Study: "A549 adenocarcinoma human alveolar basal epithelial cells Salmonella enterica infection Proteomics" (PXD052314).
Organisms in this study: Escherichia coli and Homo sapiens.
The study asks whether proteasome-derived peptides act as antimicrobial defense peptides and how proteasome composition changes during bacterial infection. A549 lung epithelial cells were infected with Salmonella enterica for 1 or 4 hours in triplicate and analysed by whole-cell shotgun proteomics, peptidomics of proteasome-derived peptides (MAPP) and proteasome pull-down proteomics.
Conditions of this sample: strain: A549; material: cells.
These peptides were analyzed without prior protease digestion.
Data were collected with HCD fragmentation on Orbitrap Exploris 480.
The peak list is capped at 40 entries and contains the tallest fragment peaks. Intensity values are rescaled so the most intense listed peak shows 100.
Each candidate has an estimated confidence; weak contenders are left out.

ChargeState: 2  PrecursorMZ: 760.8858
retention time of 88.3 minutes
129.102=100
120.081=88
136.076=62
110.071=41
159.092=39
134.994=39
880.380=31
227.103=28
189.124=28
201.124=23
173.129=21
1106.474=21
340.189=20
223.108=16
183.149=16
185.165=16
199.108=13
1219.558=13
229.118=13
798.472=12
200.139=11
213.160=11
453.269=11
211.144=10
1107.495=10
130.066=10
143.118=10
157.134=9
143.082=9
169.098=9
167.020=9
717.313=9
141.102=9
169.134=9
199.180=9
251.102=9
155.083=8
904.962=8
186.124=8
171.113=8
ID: LDWSSQYPELLVA
Confidence: firm
Runners-up: none in contention
Modifications: none; Mass error: +0.8 ppm; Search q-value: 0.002; Protein match: Cytoplasmic dynein 1 intermediate chain 2 (DYNC1I2, Q13409); Residues: 285-297; Protein's organism: Homo sapiens; Precursor neutral mass: 1519.757 Da; Residues whose order the peaks leave open: L1-D2, W3-Q6, P8-E9, V12-A13
Annotation:
immonium Y 136.076
immonium W 159.092
y2-H2O 171.113
y2 189.124
a2 201.124
b2 229.118
int. PELL 453.269
b6 717.313
b7 880.380
b9 1106.474
b10 1219.558